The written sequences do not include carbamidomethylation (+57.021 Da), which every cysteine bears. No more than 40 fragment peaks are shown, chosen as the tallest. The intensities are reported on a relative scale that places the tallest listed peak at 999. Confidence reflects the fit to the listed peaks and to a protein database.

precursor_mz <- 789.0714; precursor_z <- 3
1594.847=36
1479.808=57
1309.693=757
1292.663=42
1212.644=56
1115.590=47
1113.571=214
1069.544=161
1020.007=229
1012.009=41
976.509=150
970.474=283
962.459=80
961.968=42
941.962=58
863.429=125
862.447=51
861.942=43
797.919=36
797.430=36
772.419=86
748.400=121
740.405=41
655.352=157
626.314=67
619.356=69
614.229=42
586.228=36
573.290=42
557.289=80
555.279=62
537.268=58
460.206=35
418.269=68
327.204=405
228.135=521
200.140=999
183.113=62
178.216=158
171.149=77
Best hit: NIVVGCENGLPVHLDESIFRP
ID confidence: 99%
Mods: only the fixed ones; Cleavages seen: 14 of 20; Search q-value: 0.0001; Neutral mass: 2364.192 Da
Peak identities: 200.140: a2, 228.135: b2, 327.204: b3, 557.289: y9^2, 619.356: y5, 655.352: y11^2, 740.405: y13^2, 748.400: y6, 797.430: y14^2, 861.942: y15^2, 862.447: y15^2+i, 863.429: y7, 941.962: y16^2, 961.968: y17-NH3^2, 970.474: y17^2, 976.509: y8, 1020.007: y18^2, 1069.544: y19^2, 1113.571: y9, 1212.644: y10, 1292.663: y11-NH3, 1309.693: y11, 1479.808: y13

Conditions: The sample was taken from Macaca mulatta. Digestion enzyme: trypsin. The fragmentation method was HCD, and the measurements were made on Orbitrap Fusion Lumos.